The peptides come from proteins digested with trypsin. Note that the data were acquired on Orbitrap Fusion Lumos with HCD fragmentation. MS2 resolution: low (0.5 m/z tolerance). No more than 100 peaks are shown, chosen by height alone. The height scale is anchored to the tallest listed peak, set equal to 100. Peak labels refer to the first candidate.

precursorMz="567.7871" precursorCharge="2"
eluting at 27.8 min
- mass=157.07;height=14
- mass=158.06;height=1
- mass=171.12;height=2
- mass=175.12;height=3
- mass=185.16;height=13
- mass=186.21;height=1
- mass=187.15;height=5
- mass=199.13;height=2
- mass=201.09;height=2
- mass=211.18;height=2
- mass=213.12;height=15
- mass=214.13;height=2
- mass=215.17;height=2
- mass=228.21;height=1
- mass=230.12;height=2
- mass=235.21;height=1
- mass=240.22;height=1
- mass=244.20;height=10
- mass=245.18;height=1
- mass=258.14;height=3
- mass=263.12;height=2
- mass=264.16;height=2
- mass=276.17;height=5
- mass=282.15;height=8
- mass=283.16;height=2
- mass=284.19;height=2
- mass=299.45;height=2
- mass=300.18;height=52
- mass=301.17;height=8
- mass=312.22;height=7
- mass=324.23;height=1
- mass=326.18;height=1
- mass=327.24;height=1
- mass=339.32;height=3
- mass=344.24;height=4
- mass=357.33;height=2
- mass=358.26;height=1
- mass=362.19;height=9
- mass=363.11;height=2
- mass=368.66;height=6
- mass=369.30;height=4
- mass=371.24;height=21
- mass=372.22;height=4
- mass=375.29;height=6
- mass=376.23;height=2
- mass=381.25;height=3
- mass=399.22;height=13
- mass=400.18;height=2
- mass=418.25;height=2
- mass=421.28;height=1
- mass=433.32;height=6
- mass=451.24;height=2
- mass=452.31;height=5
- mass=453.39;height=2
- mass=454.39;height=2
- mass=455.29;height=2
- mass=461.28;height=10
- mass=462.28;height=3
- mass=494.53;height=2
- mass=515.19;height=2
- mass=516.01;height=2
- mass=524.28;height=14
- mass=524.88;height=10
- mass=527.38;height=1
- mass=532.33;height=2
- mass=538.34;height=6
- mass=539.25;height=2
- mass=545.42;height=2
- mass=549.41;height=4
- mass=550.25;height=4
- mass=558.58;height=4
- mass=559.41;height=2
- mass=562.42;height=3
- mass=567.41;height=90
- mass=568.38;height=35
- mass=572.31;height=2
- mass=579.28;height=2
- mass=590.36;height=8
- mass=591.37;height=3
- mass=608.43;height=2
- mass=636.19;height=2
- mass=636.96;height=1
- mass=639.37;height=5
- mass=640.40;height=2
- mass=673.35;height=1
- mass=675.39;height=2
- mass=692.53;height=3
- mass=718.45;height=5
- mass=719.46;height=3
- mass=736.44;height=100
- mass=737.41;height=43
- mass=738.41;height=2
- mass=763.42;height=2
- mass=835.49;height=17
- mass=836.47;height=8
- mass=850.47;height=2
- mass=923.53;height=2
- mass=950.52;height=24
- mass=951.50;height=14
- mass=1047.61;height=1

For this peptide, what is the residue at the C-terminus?
Lysine [K].

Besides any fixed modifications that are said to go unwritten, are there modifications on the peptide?
No, nothing to report.

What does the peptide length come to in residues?
The peptide has 10 residues.

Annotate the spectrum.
{"276.17": "y2 +EK", "375.29": "y3 +V", "538.34": "y4 +Y", "639.37": "y5 +T", "736.44": "y6 +P", "835.49": "y7 +V", "418.25": "y7++", "950.52": "y8 +D", "524.28": "y9++ +P", "185.16": "b2 +SP", "300.18": "b3 +D", "399.22": "b4 +V", "258.14": "y2-H2O", "357.33": "y3-H2O", "718.45": "y6-H2O", "282.15": "b3-H2O", "381.25": "b4-H2O", "157.07": "a2", "371.24": "a4", "376.23": "y3 isotope", "400.18": "b4 isotope", "539.25": "y4 isotope", "640.40": "y5 isotope", "737.41": "y6 isotope", "836.47": "y7 isotope", "951.50": "y8 isotope"}

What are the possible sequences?
SPDVPTYVEK
ID confidence: very high, 99%

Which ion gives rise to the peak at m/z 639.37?
m/z 639.37 is y5: the last 5 residues (TYVEK), charge 1+.